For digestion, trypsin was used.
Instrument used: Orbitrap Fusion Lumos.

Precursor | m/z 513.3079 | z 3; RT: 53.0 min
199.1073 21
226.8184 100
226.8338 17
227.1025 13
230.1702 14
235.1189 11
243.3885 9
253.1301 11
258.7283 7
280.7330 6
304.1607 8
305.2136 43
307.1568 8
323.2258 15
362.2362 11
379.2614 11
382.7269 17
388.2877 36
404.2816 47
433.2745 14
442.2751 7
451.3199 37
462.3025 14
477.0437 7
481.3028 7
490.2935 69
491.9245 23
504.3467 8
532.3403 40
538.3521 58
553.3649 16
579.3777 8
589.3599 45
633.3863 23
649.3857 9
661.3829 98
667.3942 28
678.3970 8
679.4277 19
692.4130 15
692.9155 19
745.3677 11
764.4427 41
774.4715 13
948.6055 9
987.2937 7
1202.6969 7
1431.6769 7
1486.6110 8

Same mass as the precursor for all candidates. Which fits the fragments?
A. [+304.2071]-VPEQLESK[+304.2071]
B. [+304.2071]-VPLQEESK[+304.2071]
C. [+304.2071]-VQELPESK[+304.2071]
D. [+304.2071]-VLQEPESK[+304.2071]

(C)
Matched b and y ions stand at 4 for A, 4 for B, 9 for C and 7 for D.

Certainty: 99%
Peak labels: 451.3199: y1; 538.3521: y2; 667.3942: y3; 764.4427: y4; 382.7269: y4++; 404.2816: b1; 532.3403: b2; 661.3829: b3; 774.4715: b4; 649.3857: y3-H2O; 504.3467: a2; 633.3863: a3; 305.2136: intact tag